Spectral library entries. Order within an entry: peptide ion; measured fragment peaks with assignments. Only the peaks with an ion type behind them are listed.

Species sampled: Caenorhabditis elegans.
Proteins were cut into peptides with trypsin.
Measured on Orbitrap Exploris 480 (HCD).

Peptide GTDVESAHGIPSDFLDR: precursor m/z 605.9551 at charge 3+
120.08 9 imm(F)
131.08 40 a2
141.07 24 b2-H2O
159.08 29 b2
175.12 23 y1
185.09 3 int PS
187.11 15 int DV-CO
189.09 4 int TD-CO
195.09 4 int HG
199.07 3 int TD-H2O
215.10 7 int DV
217.08 4 int TD
256.09 30 b3-H2O
274.10 20 b3
296.13 3 int SAH
308.17 6 int HGI
344.14 3 int DVE
345.17 7 a4
353.16 4 int SAHG
373.17 3 b4
390.17 5 b8-H2O++
403.23 5 y3
418.68 11 b9-H2O++
425.21 27 y7++
484.20 4 b5-H2O
550.30 22 y4
578.79 19 y10++
600.28 4 p-NH3+++
647.32 5 y5-H2O
657.82 9 y12++
665.32 12 y5
713.34 12 y13-H2O++
722.34 23 y13++
752.35 16 y6
763.37 3 y14-NH3++
771.88 14 y14++
829.39 35 y15++
849.40 100 y7
854.36 9 b9
962.49 6 y8
967.45 9 b10
1019.51 40 y9
1156.57 10 y10
1227.60 3 y11
Est. probability: 99%

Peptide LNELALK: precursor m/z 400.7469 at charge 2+
129.10 20 y1-H2O
130.09 13 y1-NH3
147.11 37 y1
157.13 3 int LA-CO
185.13 4 int LA
200.14 10 a2
211.11 16 b2-NH3
226.08 3 int NE-H2O
228.13 22 b2
242.18 4 y2-H2O
243.13 7 int EL
244.09 17 int NE
260.20 24 y2
296.16 5 int ELA-H2O
314.17 15 int ELA
329.18 3 a3
331.23 32 y3
340.15 10 b3-NH3
357.17 19 b3
392.23 2 p-NH3++
428.21 21 int NELA
444.32 24 y4
453.23 3 b4-NH3
524.27 3 b5-NH3
541.29 4 b5
555.35 7 y5-H2O
573.36 45 y5
670.37 36 y6-NH3
687.40 100 y6
Est. probability: 99%

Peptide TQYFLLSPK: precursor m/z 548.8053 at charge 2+
120.08 69 imm(F)
129.10 43 y1-H2O
130.09 13 y1-NH3
136.07 37 imm(Y)
147.11 33 y1
212.10 17 b2-H2O
226.15 10 y2-H2O
230.11 64 b2
244.17 56 y2
331.20 36 y3
393.17 13 b3
424.22 13 int YFL
444.28 12 y4
704.43 28 y6
867.49 100 y7
978.52 13 y8-NH3
Est. probability: 98%

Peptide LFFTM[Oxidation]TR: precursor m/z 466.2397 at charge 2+
120.08 100 imm(F)
175.12 15 y1
233.16 73 a2
249.12 2 int FT
253.62 2 y4-H2O++
261.16 16 b2
267.15 7 int FF-CO
276.16 3 y2
295.14 4 int FF
400.69 3 y6-H2O++
423.20 3 y3
524.25 23 y4
607.32 66 y5-CH4SO
653.31 3 y5-H2O
671.31 65 y5
754.38 17 y6-CH4SO
818.38 23 y6
Est. probability: 99%

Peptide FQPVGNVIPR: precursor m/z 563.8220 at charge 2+
120.08 71 imm(F)
158.09 2 y1-NH3
169.13 23 int PV-CO
175.12 6 y1
197.13 7 int PV
248.14 2 a2
259.11 12 b2-NH3
272.17 7 y2
276.13 24 b2
377.73 5 y7++
385.25 4 y3
426.26 27 y8++
481.78 2 y9-NH3++
484.32 2 y4
580.34 4 int PVGNVI
598.36 2 y5
655.38 25 y6
754.45 30 y7
851.51 100 y8
962.54 3 y9-NH3
Est. probability: 99%

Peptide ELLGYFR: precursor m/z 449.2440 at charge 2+
120.08 19 imm(F)
136.07 9 imm(Y)
171.11 5 int LG
175.12 17 y1
215.14 59 a2
243.13 10 b2
305.16 9 y2-NH3
322.19 10 y2
485.25 11 y3
542.27 100 y4
655.35 62 y5
Est. probability: 99%